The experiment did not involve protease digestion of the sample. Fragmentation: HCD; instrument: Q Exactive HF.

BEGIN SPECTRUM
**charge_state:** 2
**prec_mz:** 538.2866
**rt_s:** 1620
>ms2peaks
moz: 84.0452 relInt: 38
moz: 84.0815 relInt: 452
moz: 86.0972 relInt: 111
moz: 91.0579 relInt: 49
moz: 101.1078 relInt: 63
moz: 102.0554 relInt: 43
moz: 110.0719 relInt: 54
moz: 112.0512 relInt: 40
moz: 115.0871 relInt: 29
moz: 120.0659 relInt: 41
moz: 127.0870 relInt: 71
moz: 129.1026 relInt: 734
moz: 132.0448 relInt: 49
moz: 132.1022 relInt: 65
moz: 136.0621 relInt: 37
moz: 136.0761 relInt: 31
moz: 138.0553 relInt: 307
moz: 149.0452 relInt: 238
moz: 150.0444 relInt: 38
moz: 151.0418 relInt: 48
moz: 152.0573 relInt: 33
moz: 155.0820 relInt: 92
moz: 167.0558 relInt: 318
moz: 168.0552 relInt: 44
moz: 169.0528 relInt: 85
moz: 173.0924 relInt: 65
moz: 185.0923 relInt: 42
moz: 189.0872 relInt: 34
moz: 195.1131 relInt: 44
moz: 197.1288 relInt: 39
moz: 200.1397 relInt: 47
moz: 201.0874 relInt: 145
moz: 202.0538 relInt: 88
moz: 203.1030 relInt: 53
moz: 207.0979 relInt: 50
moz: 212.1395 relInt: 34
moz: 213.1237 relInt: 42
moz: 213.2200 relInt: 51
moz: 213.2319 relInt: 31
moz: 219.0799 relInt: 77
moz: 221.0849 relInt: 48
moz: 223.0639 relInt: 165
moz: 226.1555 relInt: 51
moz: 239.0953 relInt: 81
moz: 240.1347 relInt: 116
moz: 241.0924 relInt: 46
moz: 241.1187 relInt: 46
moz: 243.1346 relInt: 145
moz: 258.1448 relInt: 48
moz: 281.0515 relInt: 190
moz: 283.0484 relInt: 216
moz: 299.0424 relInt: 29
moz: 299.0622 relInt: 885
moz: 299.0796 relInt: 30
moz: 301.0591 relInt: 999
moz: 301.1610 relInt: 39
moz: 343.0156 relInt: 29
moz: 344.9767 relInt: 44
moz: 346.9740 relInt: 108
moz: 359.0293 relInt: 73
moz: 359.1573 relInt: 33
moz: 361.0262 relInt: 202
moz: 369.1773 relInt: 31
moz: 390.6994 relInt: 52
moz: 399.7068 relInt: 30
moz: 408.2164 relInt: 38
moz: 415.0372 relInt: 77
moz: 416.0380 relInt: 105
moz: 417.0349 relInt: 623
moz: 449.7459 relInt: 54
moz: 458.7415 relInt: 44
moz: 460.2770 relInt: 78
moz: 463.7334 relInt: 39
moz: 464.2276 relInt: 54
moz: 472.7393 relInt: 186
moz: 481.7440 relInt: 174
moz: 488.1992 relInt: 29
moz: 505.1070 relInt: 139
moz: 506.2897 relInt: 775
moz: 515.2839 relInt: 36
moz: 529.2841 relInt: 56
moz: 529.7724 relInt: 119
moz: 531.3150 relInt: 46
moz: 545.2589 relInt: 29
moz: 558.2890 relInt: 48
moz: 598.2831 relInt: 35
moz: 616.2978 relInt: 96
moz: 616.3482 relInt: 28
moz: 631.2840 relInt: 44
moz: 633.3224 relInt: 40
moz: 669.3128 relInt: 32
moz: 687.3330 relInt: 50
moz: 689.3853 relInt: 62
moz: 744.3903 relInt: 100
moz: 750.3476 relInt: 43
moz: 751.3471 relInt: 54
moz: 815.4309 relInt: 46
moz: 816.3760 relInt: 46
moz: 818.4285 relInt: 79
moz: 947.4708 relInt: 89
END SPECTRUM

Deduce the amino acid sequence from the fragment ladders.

Neutral precursor mass: 1074.559 Da, from m/z 538.2866 at charge 2+.

We read the y series from the C-terminus, starting from water plus a proton (19.018):
y1 132.1022: +113.0844 = L/I
y? 460.2770: +328.1748 = an unread stretch
y? 531.3150: +71.0380 = A
y? 689.3853: +158.0703 = maybe A + S, or G + T; order not shown
y? 818.4285: +129.0432 = E
y? 947.4708: +129.0423 = E
MH+ - last y ion: 128.10 = K

b series from the N-terminal end, starting value H+ (1.007):
b2 258.1448: +257.1375 = maybe E + K, or R + T; order not shown
b? 545.2589: +287.1141 = maybe T + W; order not shown
b? 616.2978: +71.0389 = A
b? 744.3903: +128.0925 = K
b? 815.4309: +71.0406 = A
Gap from the last b ion to MH+ - H2O: 242.12 = maybe E + L/I, or K + N; order not shown

The complement of y 132.1022 lies 129.04 from b 815.4309: E

Together the steps give KEE<158.0703>AKAEL, with each open stretch written as its mass. Mass does not tell L from I, so L stands for either.

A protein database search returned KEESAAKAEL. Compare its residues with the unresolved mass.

158.0703 = SA (calculated 158.069)
Peptide mass: 1074.556 Da (calculated).

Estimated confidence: almost certain, 99%
Fragment matches: 84.0815 (immonium K-NH3), 472.7393 (b9++), 243.1346 (y2-H2O), 529.7724 (prec-NH3++), 240.1347 (b2-H2O), 86.0972 (immonium L/I), 744.3903 (b7), 616.2978 (b6), 947.4708 (y9), 818.4285 (y8), 460.2770 (y4), 132.1022 (y1), 101.1078 (a1), 689.3853 (y7), 529.2841 (prec-H2O++), 464.2276 (b9-NH3++), 258.1448 (b2), 241.1187 (b2-NH3), 815.4309 (b8), 531.3150 (y5), 102.0554 (immonium E), 463.7334 (b9-H2O++), 84.0452 (immonium E-H2O), 408.2164 (b8++), 598.2831 (b6-H2O), 369.1773 (b3-H2O), 399.7068 (b8-NH3++), 545.2589 (b5)